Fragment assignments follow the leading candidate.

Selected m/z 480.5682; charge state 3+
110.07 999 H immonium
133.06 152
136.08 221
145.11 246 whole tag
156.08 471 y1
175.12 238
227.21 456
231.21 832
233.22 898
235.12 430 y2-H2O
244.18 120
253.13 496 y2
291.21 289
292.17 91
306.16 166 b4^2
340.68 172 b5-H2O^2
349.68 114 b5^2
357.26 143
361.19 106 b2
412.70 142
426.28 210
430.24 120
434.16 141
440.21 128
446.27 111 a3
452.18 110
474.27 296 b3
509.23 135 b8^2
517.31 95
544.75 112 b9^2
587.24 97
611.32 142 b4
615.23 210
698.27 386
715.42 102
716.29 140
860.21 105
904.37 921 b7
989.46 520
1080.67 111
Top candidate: [iTRAQ4plex]-DTLHSC[Methylthio]GLAVPH
Conf.: 99%
Lower-ranked matches: none found
Monoisotopic mass: 1438.6819 Da
Mass error: +0.6 ppm
Intensity explained: 45%
Bonds covered: 9 of 11
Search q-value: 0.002
Protein match: Bifunctional inhibitor/plant lipid transfer protein/seed storage helical domain-containing protein (TRITD_5Bv1G244110, A0A9R1ATY2)
Order not shown by the fragments: D1-T2, C6-G7

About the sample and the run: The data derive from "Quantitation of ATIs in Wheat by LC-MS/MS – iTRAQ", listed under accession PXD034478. Species in the dataset: Triticum aestivum and Triticum turgidum subsp. durum. Sample conditions: material: wholemeal flour (grain); extract: total extractable protein (50% 1-propanol, Tris-HCl, DTT), tryptic peptides; itraq mix: control cultivar (114, 116) and ATI-silenced line (115, 117). Digestion enzyme: trypsin. The instrument in this experiment was Q Exactive HF.